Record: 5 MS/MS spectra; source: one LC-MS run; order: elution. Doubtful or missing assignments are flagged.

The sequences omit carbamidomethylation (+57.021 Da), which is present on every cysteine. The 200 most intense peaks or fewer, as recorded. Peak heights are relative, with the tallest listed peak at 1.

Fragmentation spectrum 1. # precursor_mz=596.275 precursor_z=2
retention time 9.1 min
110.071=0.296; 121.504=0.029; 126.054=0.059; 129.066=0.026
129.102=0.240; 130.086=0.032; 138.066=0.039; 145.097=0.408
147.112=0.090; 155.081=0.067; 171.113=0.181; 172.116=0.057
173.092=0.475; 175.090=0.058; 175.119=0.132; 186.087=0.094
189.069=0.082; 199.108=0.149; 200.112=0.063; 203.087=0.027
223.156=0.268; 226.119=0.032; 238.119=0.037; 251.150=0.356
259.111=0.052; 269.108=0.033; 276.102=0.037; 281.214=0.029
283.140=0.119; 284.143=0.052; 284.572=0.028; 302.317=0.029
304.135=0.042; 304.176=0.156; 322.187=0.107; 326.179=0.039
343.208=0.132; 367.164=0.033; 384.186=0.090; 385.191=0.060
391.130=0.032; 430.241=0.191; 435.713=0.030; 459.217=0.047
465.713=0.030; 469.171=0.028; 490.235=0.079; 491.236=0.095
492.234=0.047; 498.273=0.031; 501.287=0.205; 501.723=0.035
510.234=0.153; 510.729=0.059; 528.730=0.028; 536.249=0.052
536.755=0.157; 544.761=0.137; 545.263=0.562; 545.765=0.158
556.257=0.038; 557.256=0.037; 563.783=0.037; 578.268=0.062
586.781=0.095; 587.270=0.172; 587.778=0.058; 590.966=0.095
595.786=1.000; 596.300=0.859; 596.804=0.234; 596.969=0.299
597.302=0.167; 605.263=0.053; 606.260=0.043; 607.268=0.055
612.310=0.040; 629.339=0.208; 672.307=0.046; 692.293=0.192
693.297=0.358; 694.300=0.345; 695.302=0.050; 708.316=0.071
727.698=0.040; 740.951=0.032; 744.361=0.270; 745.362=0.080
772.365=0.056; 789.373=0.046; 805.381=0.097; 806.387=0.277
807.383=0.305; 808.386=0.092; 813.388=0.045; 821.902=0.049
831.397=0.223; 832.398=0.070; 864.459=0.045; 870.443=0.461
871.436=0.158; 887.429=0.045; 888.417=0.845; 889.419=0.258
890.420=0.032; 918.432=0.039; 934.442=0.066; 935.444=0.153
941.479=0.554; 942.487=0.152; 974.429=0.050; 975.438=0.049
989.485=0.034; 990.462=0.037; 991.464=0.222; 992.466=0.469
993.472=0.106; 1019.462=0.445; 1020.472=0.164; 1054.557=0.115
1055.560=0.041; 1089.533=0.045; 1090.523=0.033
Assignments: 145.097 is a2; 155.081 is b2-H2O; 173.092 is b2; 175.119 is y1; 276.102 is int MGS; 304.135 is b3; 326.179 is y3-NH3; 343.208 is y3; 384.186 is int QASP; 391.130 is int MGSN(deam); 430.241 is y4; 435.713 is y9-H2O^2; 501.723 is y10-NH3^2; 510.234 is y10^2; 536.755 is y11-H2O^2; 587.270 is parent-H2O^2; 612.310 is y6-NH3; 629.339 is y6; 744.361 is y7; 745.362 is y7 13C; 813.388 is y8-H2O; 831.397 is y8; 832.398 is y8 13C; 888.417 is y9; 889.419 is y9 13C; 890.420 is y9 13C2; 1019.462 is y10; 1020.472 is y10 13C
Matches:
- TAMGSN(deam)QASPAR	99%
Elemental formula: C46H78N16O19S; Order not fixed by the main ion series: T1-A2, Q7-A8, P10-A11

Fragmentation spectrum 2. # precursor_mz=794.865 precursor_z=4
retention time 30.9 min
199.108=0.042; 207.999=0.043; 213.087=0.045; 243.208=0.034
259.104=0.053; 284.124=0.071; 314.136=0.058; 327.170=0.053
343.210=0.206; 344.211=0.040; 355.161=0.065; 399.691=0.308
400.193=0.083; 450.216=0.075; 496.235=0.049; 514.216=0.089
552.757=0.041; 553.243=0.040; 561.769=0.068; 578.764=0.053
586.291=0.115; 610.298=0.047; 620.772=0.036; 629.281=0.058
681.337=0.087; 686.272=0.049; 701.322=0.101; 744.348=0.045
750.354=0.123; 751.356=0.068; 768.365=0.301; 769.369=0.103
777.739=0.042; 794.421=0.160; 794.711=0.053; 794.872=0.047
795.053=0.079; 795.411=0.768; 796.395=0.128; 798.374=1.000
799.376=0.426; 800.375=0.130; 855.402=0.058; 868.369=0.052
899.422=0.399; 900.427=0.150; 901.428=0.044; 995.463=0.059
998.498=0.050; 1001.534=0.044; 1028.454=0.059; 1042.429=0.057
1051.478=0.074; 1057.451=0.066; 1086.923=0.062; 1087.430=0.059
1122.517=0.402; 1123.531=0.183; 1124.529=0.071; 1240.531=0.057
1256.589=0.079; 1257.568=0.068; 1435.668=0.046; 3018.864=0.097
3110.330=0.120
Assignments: 199.108 is int PT; 213.087 is int PD; 259.104 is int SGN; 284.124 is int PEG; 314.136 is int SPE; 343.210 is y3; 344.211 is y3 13C; 355.161 is int PEGA; 399.691 is y7^2; 400.193 is y7^2 13C; 450.216 is y8^2; 514.216 is int PTDAE; 552.757 is b12-H2O^2; 553.243 is b12-NH3^2; 561.769 is b12^2; 586.291 is y5; 610.298 is b6; 681.337 is b7; 701.322 is y6; 750.354 is b8-H2O; 751.356 is b8-H2O 13C; 768.365 is b8; 769.369 is b8 13C; 798.374 is y7; 799.376 is y7 13C; 800.375 is y7 13C2; 899.422 is y8; 900.427 is y8 13C; 901.428 is y8 13C2; 998.498 is y9; 1051.478 is b11; 1122.517 is b12; 1256.589 is y12; 1435.668 is b15
Matches:
- IHSANSASPEGAPTDAEN(deam)GISGNVTPDQDPAR	70%
- IHSANSASPEGAPTDAENGISGN(deam)VTPDQDPAR	20%

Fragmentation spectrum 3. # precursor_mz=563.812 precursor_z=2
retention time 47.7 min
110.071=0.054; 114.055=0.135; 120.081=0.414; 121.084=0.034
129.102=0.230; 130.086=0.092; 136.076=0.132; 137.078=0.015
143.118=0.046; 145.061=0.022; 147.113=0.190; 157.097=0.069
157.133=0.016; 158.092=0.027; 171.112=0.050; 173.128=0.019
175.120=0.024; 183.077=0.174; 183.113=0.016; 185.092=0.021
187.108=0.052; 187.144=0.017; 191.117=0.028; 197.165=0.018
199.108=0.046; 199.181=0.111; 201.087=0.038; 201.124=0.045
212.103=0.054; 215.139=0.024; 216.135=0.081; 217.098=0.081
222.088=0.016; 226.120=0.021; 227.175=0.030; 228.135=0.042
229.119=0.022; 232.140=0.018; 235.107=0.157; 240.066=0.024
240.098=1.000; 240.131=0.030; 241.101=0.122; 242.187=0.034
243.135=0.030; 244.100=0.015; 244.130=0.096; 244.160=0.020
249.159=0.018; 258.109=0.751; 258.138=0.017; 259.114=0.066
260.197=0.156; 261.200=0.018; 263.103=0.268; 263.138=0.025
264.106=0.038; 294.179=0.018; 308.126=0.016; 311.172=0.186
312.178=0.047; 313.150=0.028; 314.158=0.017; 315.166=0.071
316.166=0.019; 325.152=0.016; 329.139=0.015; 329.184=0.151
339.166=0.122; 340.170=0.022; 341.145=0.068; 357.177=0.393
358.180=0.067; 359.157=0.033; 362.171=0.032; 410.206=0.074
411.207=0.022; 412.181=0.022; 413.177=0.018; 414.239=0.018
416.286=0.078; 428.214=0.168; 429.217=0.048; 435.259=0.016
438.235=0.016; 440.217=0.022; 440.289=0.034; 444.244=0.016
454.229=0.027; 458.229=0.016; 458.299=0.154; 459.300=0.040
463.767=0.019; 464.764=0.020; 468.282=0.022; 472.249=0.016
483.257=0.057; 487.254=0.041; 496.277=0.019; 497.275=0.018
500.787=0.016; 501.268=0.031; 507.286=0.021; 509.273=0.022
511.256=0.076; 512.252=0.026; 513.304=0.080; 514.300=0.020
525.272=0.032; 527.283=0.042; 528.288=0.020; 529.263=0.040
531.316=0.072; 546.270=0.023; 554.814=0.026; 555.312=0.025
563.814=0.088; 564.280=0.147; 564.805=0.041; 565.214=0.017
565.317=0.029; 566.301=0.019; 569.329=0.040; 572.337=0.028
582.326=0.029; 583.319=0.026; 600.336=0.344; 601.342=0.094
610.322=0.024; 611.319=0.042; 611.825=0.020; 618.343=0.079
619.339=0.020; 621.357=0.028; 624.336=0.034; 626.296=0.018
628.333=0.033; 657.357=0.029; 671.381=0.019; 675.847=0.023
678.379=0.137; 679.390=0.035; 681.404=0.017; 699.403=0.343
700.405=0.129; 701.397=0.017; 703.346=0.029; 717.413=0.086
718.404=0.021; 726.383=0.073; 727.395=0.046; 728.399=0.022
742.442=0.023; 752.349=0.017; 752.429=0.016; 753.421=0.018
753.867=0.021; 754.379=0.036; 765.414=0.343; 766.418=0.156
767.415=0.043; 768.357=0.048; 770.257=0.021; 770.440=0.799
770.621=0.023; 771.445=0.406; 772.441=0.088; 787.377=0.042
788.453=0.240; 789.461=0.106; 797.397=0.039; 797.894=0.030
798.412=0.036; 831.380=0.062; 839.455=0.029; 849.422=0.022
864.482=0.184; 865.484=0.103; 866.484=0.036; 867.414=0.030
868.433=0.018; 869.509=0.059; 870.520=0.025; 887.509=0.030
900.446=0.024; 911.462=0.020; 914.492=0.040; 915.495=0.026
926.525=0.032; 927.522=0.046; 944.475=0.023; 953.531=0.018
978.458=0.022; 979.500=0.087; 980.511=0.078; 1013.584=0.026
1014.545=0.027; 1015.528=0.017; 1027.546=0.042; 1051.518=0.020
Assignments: 120.081 is immonium F; 121.084 is immonium F 13C; 129.102 is y1-H2O; 130.086 is y1-NH3; 136.076 is immonium Y; 137.078 is immonium Y 13C; 147.113 is y1; 240.098 is b2-H2O; 241.101 is b2-H2O 13C; 258.109 is b2; 259.114 is b2 13C; 329.184 is y5^2; 339.166 is b3-H2O; 340.170 is b3-H2O 13C; 357.177 is b3; 358.180 is b3 13C; 410.206 is int VFY; 411.207 is int VFY 13C; 435.259 is y7^2; 440.289 is int QVLV; 511.256 is int VFYT; 563.814 is parent^2; 569.329 is b5; 657.357 is y5; 752.429 is y6-H2O; 753.421 is y6-NH3; 770.440 is y6; 771.445 is y6 13C; 772.441 is y6 13C2; 869.509 is y7; 870.520 is y7 13C
Matches:
- Q(deam)QVLVFYTK	90%
- QQ(deam)VLVFYTK	10%
These differ only in where the modification sits.
Elemental formula: C54H83N11O15; Order not fixed by the main ion series: Q1-Q2, F6-T8

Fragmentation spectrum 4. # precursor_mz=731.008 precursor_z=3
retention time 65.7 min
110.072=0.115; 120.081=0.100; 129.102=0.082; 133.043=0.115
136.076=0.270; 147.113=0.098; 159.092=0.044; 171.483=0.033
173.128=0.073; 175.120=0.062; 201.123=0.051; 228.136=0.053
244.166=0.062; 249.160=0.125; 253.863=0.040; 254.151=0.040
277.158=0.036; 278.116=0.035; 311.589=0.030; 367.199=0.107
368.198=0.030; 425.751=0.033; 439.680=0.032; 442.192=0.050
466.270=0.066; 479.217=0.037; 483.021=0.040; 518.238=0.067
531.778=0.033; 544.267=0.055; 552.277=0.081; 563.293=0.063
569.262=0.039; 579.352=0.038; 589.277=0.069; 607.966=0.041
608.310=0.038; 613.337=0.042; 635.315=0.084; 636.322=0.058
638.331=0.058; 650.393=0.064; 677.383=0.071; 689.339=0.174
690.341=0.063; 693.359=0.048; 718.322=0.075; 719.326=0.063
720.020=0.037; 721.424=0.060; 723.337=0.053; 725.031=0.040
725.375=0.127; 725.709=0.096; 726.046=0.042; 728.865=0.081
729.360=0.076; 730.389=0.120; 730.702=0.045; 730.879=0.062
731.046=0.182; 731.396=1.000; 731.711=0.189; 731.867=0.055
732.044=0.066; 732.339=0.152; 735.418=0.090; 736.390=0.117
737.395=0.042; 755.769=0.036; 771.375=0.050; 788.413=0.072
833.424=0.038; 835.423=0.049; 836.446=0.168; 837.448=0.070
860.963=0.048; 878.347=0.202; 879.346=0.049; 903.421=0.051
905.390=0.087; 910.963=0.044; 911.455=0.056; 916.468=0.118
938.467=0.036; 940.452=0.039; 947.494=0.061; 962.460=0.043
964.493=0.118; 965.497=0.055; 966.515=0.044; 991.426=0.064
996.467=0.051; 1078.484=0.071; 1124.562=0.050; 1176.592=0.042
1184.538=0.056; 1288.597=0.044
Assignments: 129.102 is y1-H2O; 133.043 is immonium C(cam); 136.076 is immonium Y; 147.113 is y1; 249.160 is a2; 277.158 is b2; 367.199 is y3; 466.270 is y4; 479.217 is b4; 579.352 is y5; 650.393 is y6; 721.424 is y7; 723.337 is b6; 836.446 is y8; 837.448 is y8 13C; 947.494 is y9-NH3; 964.493 is y9; 965.497 is y9 13C; 1124.562 is y10
Matches:
- YIDSLMADGTCQDAAIVGYK	99%
Elemental formula: C94H147N23O33S2; Order not fixed by the main ion series: Y1-I2, D3-S4, L5-M6, A7-T10, G18-Y19

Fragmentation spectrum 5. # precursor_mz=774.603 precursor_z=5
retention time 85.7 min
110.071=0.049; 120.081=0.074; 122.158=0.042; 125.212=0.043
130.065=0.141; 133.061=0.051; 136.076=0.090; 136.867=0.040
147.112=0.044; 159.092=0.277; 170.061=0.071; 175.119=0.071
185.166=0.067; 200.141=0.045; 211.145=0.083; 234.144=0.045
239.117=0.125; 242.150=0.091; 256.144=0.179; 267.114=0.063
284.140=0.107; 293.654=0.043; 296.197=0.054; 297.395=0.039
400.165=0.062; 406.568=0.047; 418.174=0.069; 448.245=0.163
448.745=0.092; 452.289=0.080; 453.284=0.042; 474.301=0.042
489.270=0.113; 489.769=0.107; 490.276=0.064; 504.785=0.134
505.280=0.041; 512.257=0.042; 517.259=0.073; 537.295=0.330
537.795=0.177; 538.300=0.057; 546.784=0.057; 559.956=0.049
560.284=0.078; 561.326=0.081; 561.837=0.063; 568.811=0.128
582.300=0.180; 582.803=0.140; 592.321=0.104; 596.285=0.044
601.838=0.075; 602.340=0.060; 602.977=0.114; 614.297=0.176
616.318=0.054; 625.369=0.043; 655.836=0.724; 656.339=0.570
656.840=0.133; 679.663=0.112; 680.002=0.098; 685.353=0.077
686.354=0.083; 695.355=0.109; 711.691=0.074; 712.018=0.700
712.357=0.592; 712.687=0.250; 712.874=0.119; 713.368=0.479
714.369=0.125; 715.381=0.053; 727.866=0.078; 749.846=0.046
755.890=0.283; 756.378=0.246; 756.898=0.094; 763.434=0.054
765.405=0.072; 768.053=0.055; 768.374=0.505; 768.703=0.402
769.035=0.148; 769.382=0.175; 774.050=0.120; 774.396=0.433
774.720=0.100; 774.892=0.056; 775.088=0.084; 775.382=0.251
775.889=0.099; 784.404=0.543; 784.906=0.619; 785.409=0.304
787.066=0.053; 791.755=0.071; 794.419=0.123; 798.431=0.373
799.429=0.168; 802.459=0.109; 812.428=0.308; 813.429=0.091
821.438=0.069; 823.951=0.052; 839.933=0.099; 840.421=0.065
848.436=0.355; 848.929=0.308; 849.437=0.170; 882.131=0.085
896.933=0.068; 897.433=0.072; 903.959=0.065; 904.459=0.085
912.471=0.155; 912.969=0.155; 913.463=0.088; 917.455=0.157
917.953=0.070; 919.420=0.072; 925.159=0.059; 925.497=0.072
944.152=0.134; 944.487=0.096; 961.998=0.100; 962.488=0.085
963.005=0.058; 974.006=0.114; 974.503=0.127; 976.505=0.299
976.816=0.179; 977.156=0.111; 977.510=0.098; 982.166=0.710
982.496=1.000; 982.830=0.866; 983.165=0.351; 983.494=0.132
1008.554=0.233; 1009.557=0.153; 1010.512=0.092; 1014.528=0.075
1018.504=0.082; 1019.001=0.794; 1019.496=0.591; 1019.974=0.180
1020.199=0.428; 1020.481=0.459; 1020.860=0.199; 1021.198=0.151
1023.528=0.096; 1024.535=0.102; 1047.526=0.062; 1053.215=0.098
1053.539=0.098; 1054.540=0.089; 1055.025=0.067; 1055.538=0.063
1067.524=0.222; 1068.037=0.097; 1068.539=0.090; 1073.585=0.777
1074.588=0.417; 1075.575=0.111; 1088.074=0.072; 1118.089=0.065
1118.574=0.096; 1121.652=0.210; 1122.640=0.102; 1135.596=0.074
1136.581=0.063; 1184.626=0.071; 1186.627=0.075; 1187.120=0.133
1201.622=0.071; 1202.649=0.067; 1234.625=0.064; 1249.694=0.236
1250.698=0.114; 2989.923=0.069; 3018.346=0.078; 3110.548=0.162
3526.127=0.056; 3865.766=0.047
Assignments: 110.071 is immonium H; 120.081 is immonium F; 175.119 is y1; 296.197 is int PVV; 400.165 is b4-H2O; 418.174 is b4; 489.270 is y8^2; 489.769 is y8^2 13C; 546.784 is y9^2; 582.300 is y10^2; 582.803 is y10^2 13C; 596.285 is b6-H2O; 614.297 is b6; 655.836 is y11^2; 656.339 is y11^2 13C; 656.840 is y11^2 13C2; 695.355 is b7-H2O; 755.890 is y13^2; 784.404 is y14^2; 784.906 is y14^2 13C; 785.409 is y14^2 13C2; 794.419 is b8-H2O; 812.428 is b8; 813.429 is b8 13C; 821.438 is y7; 839.933 is y15-NH3^2; 848.436 is y15^2; 903.959 is y16-NH3^2; 904.459 is y16-NH3^2 13C; 912.471 is y16^2; 912.969 is y16^2 13C; 913.463 is y16^2 13C2; 917.455 is b18^2; 917.953 is b18^2 13C; 961.998 is y17^2; 974.006 is b19^2; 974.503 is b19^2 13C; 982.166 is y27^3; 982.496 is y27^3 13C; 982.830 is y27^3 13C2; 983.165 is y27^3 13C3; 1014.528 is b20-H2O^2; 1023.528 is b20^2; 1118.089 is y20^2; 1186.627 is y21^2; 1187.120 is y21^2 13C; 1234.625 is y22-NH3^2
Matches:
- LGSCPVVVLN(deam)GESAIHQALVQQGSIFADRPPFASFR	85%
Elemental formula: C173H270N48O51S; Order not fixed by the main ion series: L1-C4, P5-V6, N10-I15, Q17-A18, S24-I25, P30-F35

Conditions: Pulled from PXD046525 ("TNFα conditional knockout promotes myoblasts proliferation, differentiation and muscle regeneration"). Taxonomy: Mus musculus. Sample conditions: material: primary myoblasts; genotype: floxed control (Tnf flox); time: 2 days differentiation; extract: cytoplasmic protein fraction. The digestion used trypsin. Run on Orbitrap Exploris 480, fragmented with HCD.